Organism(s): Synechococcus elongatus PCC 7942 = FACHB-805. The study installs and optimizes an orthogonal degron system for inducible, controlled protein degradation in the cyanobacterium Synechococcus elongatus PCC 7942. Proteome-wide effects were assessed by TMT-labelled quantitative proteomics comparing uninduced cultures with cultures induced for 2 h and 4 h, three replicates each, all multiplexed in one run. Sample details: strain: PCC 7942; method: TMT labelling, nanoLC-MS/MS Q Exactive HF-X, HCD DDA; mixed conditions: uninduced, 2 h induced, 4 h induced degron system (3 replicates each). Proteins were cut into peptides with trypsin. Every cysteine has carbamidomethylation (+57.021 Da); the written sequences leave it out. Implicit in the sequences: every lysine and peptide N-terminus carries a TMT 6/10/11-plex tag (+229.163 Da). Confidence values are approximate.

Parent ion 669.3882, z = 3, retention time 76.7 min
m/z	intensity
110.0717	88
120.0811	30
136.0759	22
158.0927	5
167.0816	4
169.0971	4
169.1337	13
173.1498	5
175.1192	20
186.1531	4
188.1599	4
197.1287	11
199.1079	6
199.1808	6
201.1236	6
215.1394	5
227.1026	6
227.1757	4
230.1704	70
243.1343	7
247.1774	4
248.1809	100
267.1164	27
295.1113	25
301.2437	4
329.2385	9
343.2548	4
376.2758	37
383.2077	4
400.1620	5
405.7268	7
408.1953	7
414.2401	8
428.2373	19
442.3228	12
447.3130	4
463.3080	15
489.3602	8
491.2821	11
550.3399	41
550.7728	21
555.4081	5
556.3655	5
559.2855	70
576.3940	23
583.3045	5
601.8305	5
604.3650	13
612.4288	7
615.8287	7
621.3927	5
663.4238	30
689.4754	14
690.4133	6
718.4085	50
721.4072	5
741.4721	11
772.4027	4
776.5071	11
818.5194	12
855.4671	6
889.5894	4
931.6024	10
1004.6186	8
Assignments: 110.07 -> immonium H, 120.08 -> immonium F, 199.18 -> int. LL-CO, 201.12 -> int. IS, 227.18 -> int. LL, 230.17 -> intact tag, 376.28 -> y1, 400.16 -> int. HFD, 428.24 -> b5++, 463.31 -> y2, 491.28 -> b2, 550.34 -> y3, 550.77 -> b7-NH3++, 559.29 -> b7++, 604.37 -> b3, 615.83 -> b8++, 663.42 -> y4, 690.41 -> a4, 718.41 -> b4, 776.51 -> y5, 855.47 -> b5, 889.59 -> y6, 1004.62 -> y7
Proposed peptides:
#1 FNLNHFDLLISSK: 0.99
Modifications: only the fixed ones | Chemical formula: C88[13C]8H150N20[15N]2O24 | Bonds covered: 11 of 12 | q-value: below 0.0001 | Precursor neutral mass: 2005.143 Da | Residues whose order the peaks leave open: F1-N2